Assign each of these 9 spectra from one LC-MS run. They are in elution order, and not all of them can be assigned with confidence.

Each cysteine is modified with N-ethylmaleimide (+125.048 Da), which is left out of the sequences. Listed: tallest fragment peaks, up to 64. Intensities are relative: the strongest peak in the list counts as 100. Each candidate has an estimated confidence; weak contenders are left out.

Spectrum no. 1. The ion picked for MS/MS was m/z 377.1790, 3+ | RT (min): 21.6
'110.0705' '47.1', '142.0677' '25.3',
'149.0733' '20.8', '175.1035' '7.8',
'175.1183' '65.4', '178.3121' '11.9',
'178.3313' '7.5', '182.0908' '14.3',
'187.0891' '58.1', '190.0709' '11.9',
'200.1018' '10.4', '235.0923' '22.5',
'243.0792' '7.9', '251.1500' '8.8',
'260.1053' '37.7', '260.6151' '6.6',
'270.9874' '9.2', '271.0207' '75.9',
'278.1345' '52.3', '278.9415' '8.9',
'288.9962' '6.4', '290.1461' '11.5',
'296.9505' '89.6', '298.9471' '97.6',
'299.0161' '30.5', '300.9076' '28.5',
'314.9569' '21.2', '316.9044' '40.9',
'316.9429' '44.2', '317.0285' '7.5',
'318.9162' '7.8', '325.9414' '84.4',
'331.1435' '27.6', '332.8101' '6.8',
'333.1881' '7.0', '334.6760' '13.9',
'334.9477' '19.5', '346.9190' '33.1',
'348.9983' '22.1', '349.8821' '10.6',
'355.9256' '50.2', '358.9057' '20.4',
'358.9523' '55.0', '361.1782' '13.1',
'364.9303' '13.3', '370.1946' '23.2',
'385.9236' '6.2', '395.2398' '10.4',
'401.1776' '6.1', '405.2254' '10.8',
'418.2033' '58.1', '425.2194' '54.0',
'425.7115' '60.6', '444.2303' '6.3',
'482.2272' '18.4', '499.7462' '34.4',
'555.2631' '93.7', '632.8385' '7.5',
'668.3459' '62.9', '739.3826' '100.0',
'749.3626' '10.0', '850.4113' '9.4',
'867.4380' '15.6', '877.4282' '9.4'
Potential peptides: {"MMQALHQDR": 0.99}
Chemical formula: C45H76N16O14S2
Bond coverage: 8 of 8
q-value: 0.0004
Annotation: imm(H) = 110.0705, y1 = 175.1183, a2 = 235.0923, y4++ = 278.1345, y2 = 290.1461, internal MQA = 331.1435, y5++ = 334.6760, y6++ = 370.1946, y3-NH3 = 401.1776, y3 = 418.2033, y7-H2O++ = 425.2194, y7-NH3++ = 425.7115, y8++ = 499.7462, y4 = 555.2631, y5 = 668.3459, y6 = 739.3826, y7-NH3 = 850.4113, y7 = 867.4380

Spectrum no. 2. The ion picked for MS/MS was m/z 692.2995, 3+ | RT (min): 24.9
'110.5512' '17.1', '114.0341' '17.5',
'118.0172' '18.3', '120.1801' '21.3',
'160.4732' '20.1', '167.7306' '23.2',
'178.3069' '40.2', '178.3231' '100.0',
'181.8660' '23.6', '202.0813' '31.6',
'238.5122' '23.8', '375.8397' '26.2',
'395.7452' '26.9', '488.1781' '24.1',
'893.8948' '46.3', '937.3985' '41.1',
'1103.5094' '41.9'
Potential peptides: {"SNSSFSSM(+15.99)QPAQYSSAHSR": 0.60}
Annotation: b2 = 202.0813, y16++ = 893.8948, y17++ = 937.3985, y10 = 1103.5094

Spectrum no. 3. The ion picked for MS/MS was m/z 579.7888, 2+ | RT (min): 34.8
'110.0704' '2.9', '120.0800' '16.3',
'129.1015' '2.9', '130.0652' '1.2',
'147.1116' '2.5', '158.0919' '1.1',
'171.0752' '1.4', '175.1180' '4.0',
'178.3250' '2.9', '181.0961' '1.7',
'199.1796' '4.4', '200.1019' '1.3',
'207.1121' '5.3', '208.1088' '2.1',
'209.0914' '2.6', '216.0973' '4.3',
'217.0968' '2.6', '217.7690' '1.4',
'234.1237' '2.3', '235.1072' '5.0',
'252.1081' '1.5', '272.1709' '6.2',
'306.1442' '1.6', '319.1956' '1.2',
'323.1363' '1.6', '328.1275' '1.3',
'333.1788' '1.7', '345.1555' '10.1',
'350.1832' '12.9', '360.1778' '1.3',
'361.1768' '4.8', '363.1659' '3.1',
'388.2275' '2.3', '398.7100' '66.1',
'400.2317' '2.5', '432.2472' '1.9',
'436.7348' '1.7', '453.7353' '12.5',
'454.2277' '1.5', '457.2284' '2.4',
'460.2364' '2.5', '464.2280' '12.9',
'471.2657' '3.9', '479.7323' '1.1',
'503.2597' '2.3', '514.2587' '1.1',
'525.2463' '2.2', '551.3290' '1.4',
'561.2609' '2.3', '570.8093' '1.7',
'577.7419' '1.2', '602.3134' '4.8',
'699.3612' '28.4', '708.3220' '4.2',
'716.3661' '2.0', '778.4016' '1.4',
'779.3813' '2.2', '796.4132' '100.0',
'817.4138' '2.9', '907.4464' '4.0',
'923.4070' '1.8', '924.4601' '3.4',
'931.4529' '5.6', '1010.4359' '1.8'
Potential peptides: {"FSQPPMAQPR": 0.99}
Chemical formula: C51H79N15O14S
Bond coverage: 8 of 9
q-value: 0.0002
Annotation: imm(F) = 120.0800, y1-NH3 = 158.0919, y1 = 175.1180, internal AQ = 200.1019, a2 = 207.1121, internal SQ = 216.0973, b2-H2O = 217.0968, b2 = 235.1072, y2 = 272.1709, b3-H2O = 345.1555, y6++ = 350.1832, b3 = 363.1659, y7++ = 398.7100, y3 = 400.2317, y8-NH3++ = 454.2277, y4 = 471.2657, internal PPMAQ = 525.2463, y5 = 602.3134, y6 = 699.3612, y7-NH3 = 779.3813, y7 = 796.4132, y8-NH3 = 907.4464, y8 = 924.4601

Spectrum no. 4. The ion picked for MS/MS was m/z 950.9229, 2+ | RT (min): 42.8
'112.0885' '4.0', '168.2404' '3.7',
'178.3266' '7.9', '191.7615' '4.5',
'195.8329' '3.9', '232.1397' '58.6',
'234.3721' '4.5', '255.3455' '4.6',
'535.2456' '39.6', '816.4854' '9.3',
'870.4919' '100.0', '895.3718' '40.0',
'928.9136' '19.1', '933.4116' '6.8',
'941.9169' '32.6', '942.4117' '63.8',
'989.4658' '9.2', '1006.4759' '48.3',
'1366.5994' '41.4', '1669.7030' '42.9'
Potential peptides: {"RLAGTNMFDTSGDTSDGR": 0.60}
Annotation: y2 = 232.1397, y5 = 535.2456, y9 = 895.3718, precursor-H2O++ = 941.9169, precursor-NH3++ = 942.4117, b9 = 1006.4759, b13 = 1366.5994, b16 = 1669.7030

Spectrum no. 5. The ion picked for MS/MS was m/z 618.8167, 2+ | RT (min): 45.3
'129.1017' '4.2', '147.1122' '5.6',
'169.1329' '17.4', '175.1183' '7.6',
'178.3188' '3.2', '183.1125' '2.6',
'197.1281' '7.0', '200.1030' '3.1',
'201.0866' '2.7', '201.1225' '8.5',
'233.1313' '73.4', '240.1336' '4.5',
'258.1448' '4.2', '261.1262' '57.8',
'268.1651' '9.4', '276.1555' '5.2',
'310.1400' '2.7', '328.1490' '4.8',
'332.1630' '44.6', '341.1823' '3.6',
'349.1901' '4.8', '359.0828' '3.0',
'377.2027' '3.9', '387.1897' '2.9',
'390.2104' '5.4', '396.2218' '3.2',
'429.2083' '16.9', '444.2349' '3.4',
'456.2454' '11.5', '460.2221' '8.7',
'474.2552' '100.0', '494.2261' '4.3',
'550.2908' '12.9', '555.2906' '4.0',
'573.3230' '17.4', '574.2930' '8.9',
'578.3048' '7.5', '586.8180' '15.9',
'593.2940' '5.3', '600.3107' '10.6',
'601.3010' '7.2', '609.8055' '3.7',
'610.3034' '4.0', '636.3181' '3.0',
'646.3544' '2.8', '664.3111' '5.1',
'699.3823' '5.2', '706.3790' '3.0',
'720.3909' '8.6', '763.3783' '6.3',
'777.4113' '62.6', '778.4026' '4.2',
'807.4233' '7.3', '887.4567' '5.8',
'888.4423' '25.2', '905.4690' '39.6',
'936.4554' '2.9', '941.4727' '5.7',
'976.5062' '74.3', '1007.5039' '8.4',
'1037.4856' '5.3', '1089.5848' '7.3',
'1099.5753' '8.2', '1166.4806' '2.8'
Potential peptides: {"M(+15.99)LAQGFVPTEK": 0.99}
Chemical formula: C55H89N13O17S
Bond coverage: 10 of 10
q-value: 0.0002
Annotation: y1-H2O = 129.1017, y1 = 147.1122, b2-CH4SO = 197.1281, internal AQ = 200.1030, a2 = 233.1313, y2-H2O = 258.1448, b2 = 261.1262, b3-CH4SO = 268.1651, y2 = 276.1555, internal PTE-H2O = 310.1400, internal PTE = 328.1490, b3 = 332.1630, y3 = 377.2027, b4-CH4SO = 396.2218, y8-H2O++ = 444.2349, y4-H2O = 456.2454, b4 = 460.2221, y4 = 474.2552, y5 = 573.3230, precursor-CH4SO++ = 586.8180, b6-CH4SO = 600.3107, precursor-H2O++ = 609.8055, precursor-NH3++ = 610.3034, a6 = 636.3181, b6 = 664.3111, b7-CH4SO = 699.3823, y6 = 720.3909, b7 = 763.3783, y7 = 777.4113, y8-H2O = 887.4567, y8-NH3 = 888.4423, y8 = 905.4690, y9 = 976.5062, y10 = 1089.5848

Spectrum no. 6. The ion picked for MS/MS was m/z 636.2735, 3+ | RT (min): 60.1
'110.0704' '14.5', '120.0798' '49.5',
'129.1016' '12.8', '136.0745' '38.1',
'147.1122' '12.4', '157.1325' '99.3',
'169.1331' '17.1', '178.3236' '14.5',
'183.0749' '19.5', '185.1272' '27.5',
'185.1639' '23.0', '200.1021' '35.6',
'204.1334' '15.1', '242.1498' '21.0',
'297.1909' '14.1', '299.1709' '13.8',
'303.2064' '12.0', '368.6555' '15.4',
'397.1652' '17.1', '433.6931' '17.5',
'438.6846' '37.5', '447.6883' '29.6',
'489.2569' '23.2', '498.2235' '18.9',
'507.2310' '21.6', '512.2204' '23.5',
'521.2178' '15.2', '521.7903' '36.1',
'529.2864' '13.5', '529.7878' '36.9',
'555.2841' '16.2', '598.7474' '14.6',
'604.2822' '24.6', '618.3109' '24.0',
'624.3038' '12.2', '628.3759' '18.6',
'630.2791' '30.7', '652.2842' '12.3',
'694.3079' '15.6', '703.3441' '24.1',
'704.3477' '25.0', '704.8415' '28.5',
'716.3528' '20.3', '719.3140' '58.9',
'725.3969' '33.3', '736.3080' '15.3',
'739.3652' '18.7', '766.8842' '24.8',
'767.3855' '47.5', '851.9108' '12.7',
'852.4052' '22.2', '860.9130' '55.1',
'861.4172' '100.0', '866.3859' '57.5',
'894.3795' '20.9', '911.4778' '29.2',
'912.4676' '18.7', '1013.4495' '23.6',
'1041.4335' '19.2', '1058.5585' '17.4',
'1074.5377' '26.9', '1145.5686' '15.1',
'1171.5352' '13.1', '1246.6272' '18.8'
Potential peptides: {"(-17.03)-QREHSDGTFFDDWGAR": 0.90}
Chemical formula: C83H111N25O28
Bond coverage: 7 of 15
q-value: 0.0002
Annotation: imm(H) = 110.0704, imm(F) = 120.0798, b6++ = 368.6555, b7++ = 397.1652, y7++ = 433.6931, b8-H2O++ = 438.6846, b8++ = 447.6883, y4 = 489.2569, y8-H2O++ = 498.2235, y8++ = 507.2310, b9-H2O++ = 512.2204, b9++ = 521.2178, y5 = 604.2822, precursor-H2O+++ = 630.2791, y6 = 719.3140, b6 = 736.3080, y7 = 866.3859, b8 = 894.3795, y8 = 1013.4495, b9 = 1041.4335, y10 = 1171.5352

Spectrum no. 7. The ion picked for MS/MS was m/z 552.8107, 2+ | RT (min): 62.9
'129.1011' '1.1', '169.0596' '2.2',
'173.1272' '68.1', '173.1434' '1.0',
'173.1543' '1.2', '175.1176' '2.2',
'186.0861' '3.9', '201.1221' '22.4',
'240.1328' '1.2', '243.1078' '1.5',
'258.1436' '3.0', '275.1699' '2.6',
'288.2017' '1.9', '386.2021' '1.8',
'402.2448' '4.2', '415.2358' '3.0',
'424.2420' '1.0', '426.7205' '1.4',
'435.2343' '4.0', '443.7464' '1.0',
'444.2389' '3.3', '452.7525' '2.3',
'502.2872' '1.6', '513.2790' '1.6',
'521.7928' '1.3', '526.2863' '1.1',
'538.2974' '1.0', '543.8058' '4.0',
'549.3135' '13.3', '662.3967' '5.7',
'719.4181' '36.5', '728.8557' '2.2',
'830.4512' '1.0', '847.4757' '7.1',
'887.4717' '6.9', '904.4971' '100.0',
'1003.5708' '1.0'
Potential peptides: {"TVGQGLFNLR": 0.99}
Chemical formula: C49H81N15O14
Bond coverage: 9 of 9
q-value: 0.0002
Annotation: a2 = 173.1272, y1 = 175.1176, internal GQ = 186.0861, b2 = 201.1221, b3-H2O = 240.1328, internal GQG = 243.1078, b3 = 258.1436, y2 = 288.2017, b4 = 386.2021, y3 = 402.2448, y7++ = 424.2420, y8-NH3++ = 444.2389, y8++ = 452.7525, y9++ = 502.2872, b6-H2O = 538.2974, precursor-H2O++ = 543.8058, y4 = 549.3135, y5 = 662.3967, y6 = 719.4181, y7-NH3 = 830.4512, y7 = 847.4757, y8-NH3 = 887.4717, y8 = 904.4971, y9 = 1003.5708

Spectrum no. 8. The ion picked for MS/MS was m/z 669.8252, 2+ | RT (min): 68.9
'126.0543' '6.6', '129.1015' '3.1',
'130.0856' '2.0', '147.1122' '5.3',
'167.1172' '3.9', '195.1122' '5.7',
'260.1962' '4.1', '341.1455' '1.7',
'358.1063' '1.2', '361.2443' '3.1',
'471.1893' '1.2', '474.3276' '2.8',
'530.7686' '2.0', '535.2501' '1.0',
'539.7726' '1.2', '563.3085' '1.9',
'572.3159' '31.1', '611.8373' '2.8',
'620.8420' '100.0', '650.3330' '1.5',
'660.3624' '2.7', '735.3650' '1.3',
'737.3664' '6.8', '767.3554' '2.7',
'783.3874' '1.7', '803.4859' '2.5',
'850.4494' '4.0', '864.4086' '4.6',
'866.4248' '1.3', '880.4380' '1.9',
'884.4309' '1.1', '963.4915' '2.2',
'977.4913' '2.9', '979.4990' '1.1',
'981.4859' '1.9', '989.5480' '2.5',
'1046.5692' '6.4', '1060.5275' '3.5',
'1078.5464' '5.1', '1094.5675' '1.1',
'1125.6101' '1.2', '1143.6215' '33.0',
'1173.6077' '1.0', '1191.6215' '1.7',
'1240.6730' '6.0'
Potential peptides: {"EMDLLSSIDSTK": 0.90}
Chemical formula: C55H95N13O23S
Bond coverage: 4 of 11
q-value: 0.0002
Annotation: y1-H2O = 129.1015, y1-NH3 = 130.0856, y1 = 147.1122, b3-H2O = 358.1063, b4-H2O = 471.1893, y6 = 650.3330, y7 = 737.3664, y8 = 850.4494

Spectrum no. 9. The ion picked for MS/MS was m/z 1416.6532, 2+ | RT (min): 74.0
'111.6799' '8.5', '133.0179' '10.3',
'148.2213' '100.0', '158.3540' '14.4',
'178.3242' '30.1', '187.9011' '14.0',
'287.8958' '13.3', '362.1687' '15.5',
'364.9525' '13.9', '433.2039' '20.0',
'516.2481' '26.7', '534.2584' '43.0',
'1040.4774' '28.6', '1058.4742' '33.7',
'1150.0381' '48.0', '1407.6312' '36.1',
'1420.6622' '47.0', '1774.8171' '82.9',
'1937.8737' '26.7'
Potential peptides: {"TPYATPTYYPQEPSSQFASSTFFSK": 0.90}
Chemical formula: C132H182N28O42
Bond coverage: 5 of 24
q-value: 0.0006
Annotation: b3 = 362.1687, b4 = 433.2039, b9 = 1058.4742, precursor-H2O++ = 1407.6312, y13 = 1420.6622, y16 = 1774.8171, y17 = 1937.8737

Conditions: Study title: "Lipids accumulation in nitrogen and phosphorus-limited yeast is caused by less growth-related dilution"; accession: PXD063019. Species listed for the study: Yarrowia lipolytica and Rhodotorula toruloides. Experimental condition: strain: IFO0880; material: cells; method: label-free data-dependent acquisition, Orbitrap Fusion Lumos. Protease for the digest: trypsin. The experiment used HCD for fragmentation.